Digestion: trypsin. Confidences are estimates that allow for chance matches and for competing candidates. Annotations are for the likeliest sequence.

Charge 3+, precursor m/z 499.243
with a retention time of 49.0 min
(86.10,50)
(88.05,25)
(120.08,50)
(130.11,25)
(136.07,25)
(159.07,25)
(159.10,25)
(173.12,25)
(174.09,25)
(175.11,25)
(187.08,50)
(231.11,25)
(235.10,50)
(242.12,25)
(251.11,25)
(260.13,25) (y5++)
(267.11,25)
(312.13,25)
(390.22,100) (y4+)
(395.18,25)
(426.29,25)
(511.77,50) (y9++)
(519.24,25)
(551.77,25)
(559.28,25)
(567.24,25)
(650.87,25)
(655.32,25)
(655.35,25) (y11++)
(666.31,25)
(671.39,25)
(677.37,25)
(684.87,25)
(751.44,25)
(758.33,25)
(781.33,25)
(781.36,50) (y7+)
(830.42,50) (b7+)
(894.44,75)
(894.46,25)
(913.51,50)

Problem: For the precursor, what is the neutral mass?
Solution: With 1.00728 as the proton mass, (m/z − 1.00728) × 3 = 1494.707 Da.

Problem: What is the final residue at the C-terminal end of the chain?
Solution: Arginine, i.e. R.

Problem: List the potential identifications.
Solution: DATWKLDFEGASR
Est. probability: 99%
Lower-ranked matches: none in contention

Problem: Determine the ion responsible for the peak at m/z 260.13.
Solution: What appears at m/z 260.13 is y5++, namely the last 5 residues (EGASR), charge 2+.

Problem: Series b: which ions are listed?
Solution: b7.

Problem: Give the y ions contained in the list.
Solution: y4, y5, y7, y9 and y11.